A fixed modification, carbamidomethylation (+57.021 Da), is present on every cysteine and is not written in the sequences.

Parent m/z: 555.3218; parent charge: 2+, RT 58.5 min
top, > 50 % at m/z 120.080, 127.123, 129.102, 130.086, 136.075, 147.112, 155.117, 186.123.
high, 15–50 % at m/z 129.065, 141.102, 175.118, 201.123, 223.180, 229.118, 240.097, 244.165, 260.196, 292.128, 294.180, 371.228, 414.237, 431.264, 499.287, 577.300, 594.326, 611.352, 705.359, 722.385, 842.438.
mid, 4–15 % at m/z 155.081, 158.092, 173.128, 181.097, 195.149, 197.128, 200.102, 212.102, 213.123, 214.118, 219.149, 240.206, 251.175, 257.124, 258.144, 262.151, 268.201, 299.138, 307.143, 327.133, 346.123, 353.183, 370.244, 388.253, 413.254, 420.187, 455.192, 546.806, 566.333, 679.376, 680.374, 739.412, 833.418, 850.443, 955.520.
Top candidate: [+26.0157]-KLYYQQLK (90%)
PTMs: an acetaldehyde adduct on the N-terminus
Calculated monoisotopic mass: 1108.6281 Da
Matched intensity: 62%
Cleavages seen: 7 of 7
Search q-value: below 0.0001
From protein: Ubiquitin carboxyl-terminal hydrolase 7 (USP7, Q93009)
Position in protein: 875-882
Organism: Homo sapiens
Residues whose order the peaks leave open: none
Annotated peaks: 155.117 (b_1), 129.102 (y_1-H2O), 147.112 (y_1), 127.123 (a_1), 136.075 (immonium Y), 130.086 (y_1-NH3), 594.326 (b_4), 842.438 (y_6), 499.287 (y_4-NH3), 577.300 (b_4-NH3), 705.359 (b_5-NH3), 722.385 (b_5), 431.264 (b_3), 260.196 (y_2), 414.237 (b_3-NH3), 371.228 (y_3-NH3), 292.128 (internal YQ), 268.201 (b_2), 455.192 (internal YYQ), 679.376 (y_5), 566.333 (a_4), 546.806 (p-NH3++), 388.253 (y_3), 370.244 (y_3-H2O), 257.124 (internal QQ), 240.206 (a_2), 251.175 (b_2-NH3), 420.187 (internal YQQ), 299.138 (internal YY-CO), 955.520 (y_7), 833.418 (b_6-NH3), 850.443 (b_6), 413.254 (b_3-H2O), 327.133 (internal YY), 353.183 (b_5-NH3++)

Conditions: Sample origin: Homo sapiens. Sample details: strain: OCI-AML5; material: cells. Enzymatic digestion was performed using trypsin. Instrument = Q Exactive HF; fragmentation = HCD.